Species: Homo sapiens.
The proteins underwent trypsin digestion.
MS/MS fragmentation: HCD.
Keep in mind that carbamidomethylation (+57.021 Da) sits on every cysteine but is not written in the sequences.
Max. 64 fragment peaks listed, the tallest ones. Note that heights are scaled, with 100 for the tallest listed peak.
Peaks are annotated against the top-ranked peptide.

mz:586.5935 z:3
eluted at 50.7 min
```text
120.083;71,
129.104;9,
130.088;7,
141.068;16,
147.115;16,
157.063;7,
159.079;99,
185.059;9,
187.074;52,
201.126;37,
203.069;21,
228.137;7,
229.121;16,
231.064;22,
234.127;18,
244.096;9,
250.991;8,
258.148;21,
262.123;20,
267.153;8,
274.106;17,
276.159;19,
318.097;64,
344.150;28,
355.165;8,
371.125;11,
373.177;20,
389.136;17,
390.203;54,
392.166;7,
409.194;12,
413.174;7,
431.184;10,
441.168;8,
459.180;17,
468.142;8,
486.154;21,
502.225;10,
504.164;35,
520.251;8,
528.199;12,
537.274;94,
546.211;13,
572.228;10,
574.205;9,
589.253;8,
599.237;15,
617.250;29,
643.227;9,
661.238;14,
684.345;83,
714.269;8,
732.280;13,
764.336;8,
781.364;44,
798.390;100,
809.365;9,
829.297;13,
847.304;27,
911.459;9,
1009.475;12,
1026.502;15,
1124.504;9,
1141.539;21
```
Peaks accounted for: imm F at 120.083, y1-H2O at 129.104, y1-NH3 at 130.088, y1 at 147.115, a2 at 159.079, int. SD-H2O at 185.059, b2 at 187.074, int. DL-CO at 201.126, int. SD at 203.069, int. LN at 228.137, int. DL at 229.121, int. DD at 231.064, int. NF-CO at 234.127, int. NQ(+0.98) at 244.096, y2-H2O at 258.148, int. NF at 262.123, b3 at 274.106, y2 at 276.159, int. SDD at 318.097, int. DDL at 344.150, b4-H2O at 371.125, y3-NH3 at 373.177, b4 at 389.136, y3 at 390.203, int. NFF at 409.194, int. SDDL at 431.184, int. DDLD at 459.180, b5-H2O at 486.154, b5 at 504.164, y4-NH3 at 520.251, y4 at 537.274, a6 at 589.253, b6-H2O at 599.237, b6 at 617.250, y5 at 684.345, b7-H2O at 714.269, b7 at 732.280, y6-NH3 at 781.364, y6 at 798.390, b8-H2O at 829.297, b8 at 847.304, y8-NH3 at 1009.475, y8 at 1026.502, y9-NH3 at 1124.504, y9 at 1141.539
Possible sequences:
1. DASDDLDDLNFFNQ(+0.98)K (very strong, 98%)
Modified residues: deamidation on Q14
Chemical formula: C75H108N18O31
Theoretical neutral mass: 1756.7428 Da
Matched intensity: 88%
Residues the ladder does not order: D1-A2